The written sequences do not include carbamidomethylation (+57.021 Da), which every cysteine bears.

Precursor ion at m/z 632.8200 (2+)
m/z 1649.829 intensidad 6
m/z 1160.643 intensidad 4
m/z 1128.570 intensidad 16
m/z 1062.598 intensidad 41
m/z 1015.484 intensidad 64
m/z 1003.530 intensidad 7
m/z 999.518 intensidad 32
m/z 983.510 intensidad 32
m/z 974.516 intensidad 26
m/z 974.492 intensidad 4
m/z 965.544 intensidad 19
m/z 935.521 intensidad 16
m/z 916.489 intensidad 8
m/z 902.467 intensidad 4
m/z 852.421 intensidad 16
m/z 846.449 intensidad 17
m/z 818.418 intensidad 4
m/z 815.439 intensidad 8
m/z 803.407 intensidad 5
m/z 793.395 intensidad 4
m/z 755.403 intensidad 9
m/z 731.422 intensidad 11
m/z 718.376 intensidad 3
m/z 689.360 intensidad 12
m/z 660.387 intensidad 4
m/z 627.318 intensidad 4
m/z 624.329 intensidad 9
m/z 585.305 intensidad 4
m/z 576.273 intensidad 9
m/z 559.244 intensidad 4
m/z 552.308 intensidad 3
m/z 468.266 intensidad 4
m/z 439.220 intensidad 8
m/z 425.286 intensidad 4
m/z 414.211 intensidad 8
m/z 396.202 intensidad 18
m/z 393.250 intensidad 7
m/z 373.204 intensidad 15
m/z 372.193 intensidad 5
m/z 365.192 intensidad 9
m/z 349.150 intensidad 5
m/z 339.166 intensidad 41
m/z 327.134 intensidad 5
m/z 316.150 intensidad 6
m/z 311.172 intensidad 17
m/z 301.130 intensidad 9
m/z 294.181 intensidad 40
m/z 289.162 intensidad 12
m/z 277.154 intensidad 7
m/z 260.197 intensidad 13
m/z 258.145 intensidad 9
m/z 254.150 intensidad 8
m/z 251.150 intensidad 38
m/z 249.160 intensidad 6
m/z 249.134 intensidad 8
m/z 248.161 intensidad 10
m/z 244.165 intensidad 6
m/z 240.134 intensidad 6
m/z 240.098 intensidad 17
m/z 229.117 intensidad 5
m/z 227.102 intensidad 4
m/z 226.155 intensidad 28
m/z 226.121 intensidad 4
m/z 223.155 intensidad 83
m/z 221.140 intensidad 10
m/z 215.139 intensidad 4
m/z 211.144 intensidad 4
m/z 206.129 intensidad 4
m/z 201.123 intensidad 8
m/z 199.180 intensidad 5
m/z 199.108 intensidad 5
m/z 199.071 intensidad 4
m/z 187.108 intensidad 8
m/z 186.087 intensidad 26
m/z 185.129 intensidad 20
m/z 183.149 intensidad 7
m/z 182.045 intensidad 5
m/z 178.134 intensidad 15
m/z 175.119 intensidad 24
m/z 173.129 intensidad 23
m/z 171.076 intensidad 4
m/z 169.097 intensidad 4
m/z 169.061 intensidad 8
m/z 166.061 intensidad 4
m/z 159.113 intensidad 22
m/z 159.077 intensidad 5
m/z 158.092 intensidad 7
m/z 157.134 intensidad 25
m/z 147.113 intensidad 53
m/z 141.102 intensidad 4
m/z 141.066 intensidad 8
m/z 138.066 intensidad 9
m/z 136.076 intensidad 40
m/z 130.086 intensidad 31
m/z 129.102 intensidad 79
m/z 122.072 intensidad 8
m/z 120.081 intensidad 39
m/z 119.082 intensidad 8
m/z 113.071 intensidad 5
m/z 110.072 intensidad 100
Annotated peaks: {"y1 +K": 147.11, "y3 +YE": 439.22, "y4 +L": 552.31, "y5 +H": 689.36, "y6 +N": 803.41, "y7 +L": 916.49, "b2 +AN": 186.09, "b3 +Y": 349.15, "b5 +LN": 576.27, "y1-H2O": 129.10, "y1-NH3": 130.09, "y2-H2O": 258.15, "b2-NH3": 169.06, "b5-NH3": 559.24, "a2": 158.09, "int. LNH": 365.19, "int. HLY": 414.21, "immonium H": 110.07, "immonium Y": 136.08}
Candidate: ANYLNHLYEK
Probability correct: 99%
Mods: none
Elemental formula: C58H85N15O17
Calculated mass: 1263.6248 Da
Error: +0.5 ppm
Matched intensity: 28%
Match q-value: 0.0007
Measured neutral mass: 1263.625 Da
Residues the ladder does not order: A1-N2, Y8-E9

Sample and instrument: The study's record names Spodoptera frugiperda and Trichoplusia ni. Experimental condition: strain: Sf21; material: cells; extract: tryptic peptides, high pH reversed-phase prefractionated; method: MaxQuant Andromeda peak list, HCD FTMS. The proteins had been digested by trypsin. Peaks come from MaxQuant's processed lists, in which most multiply charged fragments are given as 1+.